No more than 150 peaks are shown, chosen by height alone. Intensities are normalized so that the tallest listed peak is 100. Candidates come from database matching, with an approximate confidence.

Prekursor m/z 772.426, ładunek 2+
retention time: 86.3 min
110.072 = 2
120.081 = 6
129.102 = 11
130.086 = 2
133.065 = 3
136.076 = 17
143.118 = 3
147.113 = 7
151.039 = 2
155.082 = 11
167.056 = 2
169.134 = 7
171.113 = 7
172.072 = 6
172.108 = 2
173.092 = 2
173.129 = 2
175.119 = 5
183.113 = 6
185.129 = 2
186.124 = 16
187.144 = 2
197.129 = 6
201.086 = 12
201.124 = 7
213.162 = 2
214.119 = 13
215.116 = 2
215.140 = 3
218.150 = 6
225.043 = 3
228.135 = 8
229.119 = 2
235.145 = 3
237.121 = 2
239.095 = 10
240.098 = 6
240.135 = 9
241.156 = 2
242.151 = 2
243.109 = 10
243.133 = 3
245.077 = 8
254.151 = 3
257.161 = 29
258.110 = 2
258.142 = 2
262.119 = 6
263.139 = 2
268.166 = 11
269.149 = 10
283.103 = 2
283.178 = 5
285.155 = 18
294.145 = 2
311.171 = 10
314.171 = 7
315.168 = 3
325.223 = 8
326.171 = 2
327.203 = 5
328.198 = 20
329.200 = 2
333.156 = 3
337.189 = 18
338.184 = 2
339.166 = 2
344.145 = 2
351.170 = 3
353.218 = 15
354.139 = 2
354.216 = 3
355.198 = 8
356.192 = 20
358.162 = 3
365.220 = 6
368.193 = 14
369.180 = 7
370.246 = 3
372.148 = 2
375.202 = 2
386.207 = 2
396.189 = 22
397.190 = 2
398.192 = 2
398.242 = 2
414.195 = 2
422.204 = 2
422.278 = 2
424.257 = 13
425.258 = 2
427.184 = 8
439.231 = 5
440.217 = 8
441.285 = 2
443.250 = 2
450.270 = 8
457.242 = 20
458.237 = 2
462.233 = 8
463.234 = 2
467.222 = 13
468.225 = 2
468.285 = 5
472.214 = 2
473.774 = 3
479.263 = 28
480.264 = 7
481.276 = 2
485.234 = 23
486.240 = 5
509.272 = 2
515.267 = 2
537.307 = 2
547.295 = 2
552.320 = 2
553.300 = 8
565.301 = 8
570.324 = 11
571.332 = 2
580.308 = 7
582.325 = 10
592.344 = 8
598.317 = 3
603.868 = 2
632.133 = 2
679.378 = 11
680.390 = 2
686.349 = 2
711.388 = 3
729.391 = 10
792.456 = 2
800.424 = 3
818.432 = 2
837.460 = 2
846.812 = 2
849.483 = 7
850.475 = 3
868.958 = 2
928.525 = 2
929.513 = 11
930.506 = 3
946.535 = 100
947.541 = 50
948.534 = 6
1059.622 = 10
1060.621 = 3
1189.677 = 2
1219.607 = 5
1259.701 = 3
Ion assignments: 147.113 [y1 +K]; 218.150 [y2 +A]; 365.220 [y3 +F]; 479.263 [y4 +N]; 592.344 [y5 +I]; 679.378 [y6 +S]; 792.456 [y7 +L]; 849.483 [y8 +G]; 946.535 [y9 +P]; 473.774 [y9^2+]; 1059.622 [y10 +I]; 1259.701 [y12 +AE]; 172.072 [b3 +GGG]; 285.155 [b4 +L]; 356.192 [b5 +A]; 485.234 [b6 +E]; 598.317 [b7 +I]; 129.102 [y1-H2O]; 130.086 [y1-NH3]; 201.124 [y2-NH3]; 462.233 [y4-NH3]; 928.525 [y9-H2O]; 929.513 [y9-NH3]; 338.184 [b5-H2O]; 467.222 [b6-H2O]; 580.308 [b7-H2O]; 257.161 [a4]; 328.198 [a5]; 457.242 [a6]; 570.324 [a7]; 228.135 [internal-GGL]; 242.151 [internal-GLA]; 268.166 [internal-IPG]; 314.171 [internal-LAE]; 315.168 [internal-SIN]; 333.156 [internal-NFA]; 355.198 [internal-PGLS]; 375.202 [internal-INF]; 468.285 [internal-PGLSI]; 582.325 [internal-PGLSIN]; 120.081 [immonium F]; 329.200 [a5 13C]; 463.234 [y4-NH3 13C]; 468.225 [b6-H2O 13C]; 480.264 [y4 13C]; 486.240 [b6 13C]; 571.332 [a7 13C]; 947.541 [y9 13C]; 1060.621 [y10 13C]
First choice: GGGLAEIPGLSINFAK
Confidence: secure, 99%
Other contenders: -
Molecular formula: C70H114N18O21 | Calculated monoisotopic mass: 1542.8406 Da | Source protein: Peroxisomal multifunctional enzyme type 2 (HSD17B4, P51659) | Position in protein: 388-403 | Taxon: Homo sapiens | Residues the ladder does not order: none

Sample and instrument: Species sampled: Homo sapiens. The sample: material: primary macrophages; treatment: influenza A virus infection (H3N2 Udorn); time: 6 h; extract: phosphopeptide enrichment (iron affinity); method: Q Exactive positive DDA top10 HCD, 110 min gradient. Acquired with HCD fragmentation.